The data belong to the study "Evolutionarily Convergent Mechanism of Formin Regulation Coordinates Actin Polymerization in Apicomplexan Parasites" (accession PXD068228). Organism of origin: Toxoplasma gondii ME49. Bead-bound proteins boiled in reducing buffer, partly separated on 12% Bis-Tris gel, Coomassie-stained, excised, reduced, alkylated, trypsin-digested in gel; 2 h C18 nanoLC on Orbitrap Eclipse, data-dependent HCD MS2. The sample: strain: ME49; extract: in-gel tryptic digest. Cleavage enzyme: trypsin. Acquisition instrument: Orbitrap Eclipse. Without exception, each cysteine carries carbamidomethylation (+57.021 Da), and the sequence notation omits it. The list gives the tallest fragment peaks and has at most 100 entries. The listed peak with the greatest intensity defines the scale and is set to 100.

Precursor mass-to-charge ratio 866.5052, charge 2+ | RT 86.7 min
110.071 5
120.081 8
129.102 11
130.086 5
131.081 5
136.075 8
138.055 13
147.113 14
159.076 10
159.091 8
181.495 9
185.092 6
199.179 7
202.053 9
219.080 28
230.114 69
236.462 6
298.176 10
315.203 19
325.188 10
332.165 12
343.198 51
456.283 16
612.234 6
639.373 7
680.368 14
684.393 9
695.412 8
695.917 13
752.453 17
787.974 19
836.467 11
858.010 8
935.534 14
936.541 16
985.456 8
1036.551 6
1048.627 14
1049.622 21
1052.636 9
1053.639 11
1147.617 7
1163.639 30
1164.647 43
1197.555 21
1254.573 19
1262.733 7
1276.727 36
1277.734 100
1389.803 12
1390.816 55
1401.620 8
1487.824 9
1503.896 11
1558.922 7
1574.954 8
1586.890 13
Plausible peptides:
- SAALILDIVRPYSSVK, probability 0.99
Chemical formula: C79H134N20O23
Monoisotopic mass: 1730.9931 Da
Precursor mass error: +1.6 ppm
Share of listed intensity explained: 47%
Cleavages seen: 10 of 15
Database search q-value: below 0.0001
Protein match: SAG-related sequence SRS44 (SRS44, S8EZL1)
Species: Toxoplasma gondii
Precursor neutral mass: 1730.996 Da
Peaks accounted for:
- 230.114: b(3)
- 343.198: b(4)
- 1164.647: y(10) isotope
- 1276.727: y(11)
- 1163.639: y(10)
- 315.203: y(3)-H2O
- 936.541: y(8) isotope
- 456.283: b(5)
- 1048.627: y(9)
- 935.534: y(8)
- 680.368: y(6)
- 147.113: y(1)
- 1389.803: y(12)
- 836.467: y(7)
- 1053.639: b(10) isotope
- 129.102: y(1)-H2O
- 159.076: b(2)
- 325.188: b(4)-H2O
- 1052.636: b(10)
- 684.393: b(7)
- 136.075: imm Y
- 695.412: y(12)++
- 130.086: y(1)-NH3
- 131.081: a(2)